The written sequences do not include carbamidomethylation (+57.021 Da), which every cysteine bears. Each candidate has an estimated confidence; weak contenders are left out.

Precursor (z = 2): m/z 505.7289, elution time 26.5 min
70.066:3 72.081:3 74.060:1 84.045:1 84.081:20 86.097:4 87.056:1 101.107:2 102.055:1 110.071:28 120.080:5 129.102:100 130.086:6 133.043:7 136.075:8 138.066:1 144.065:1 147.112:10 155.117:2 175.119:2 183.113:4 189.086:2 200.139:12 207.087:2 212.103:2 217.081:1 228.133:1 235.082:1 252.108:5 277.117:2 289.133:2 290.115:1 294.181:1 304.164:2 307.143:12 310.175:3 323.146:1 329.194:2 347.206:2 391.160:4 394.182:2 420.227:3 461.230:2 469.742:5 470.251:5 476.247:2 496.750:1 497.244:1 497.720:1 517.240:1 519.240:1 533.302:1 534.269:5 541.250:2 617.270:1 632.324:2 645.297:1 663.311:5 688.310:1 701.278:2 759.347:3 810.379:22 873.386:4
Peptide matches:
1. HNAAFCYK (prob. 99%)
PTMs: only the fixed ones | Calculated monoisotopic mass: 1009.4440 Da | Precursor mass error: -0.7 ppm | Explained intensity: 62% | Backbone bonds with an ion: 7 of 7 | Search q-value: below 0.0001 | Taxon: Homo sapiens | Observed mass: 1009.443 Da
Fragment assignments: imm(K-NH3) at 84.081; imm(N) at 87.056; imm(K) at 101.107; imm(H) at 110.071; imm(F) at 120.080; y1-H2O at 129.102; y1-NH3 at 130.086; imm(C(cam)) at 133.043; imm(Y) at 136.075; y1 at 147.112; b2-NH3 at 235.082; b2 at 252.108; y2 at 310.175; b3 at 323.146; b4 at 394.182; b5 at 541.250; y4 at 617.270; y5 at 688.310; b6 at 701.278; y6 at 759.347; y7 at 873.386

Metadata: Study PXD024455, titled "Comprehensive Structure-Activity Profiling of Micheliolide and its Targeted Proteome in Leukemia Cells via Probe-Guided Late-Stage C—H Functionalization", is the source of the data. The sample was taken from Homo sapiens. The sample: strain: M9-ENL1; material: cell lysate; extract: neutravidin pull-down with biotinylated micheliolide probe. Digestion enzyme: trypsin. Setup: Q Exactive Plus, HCD.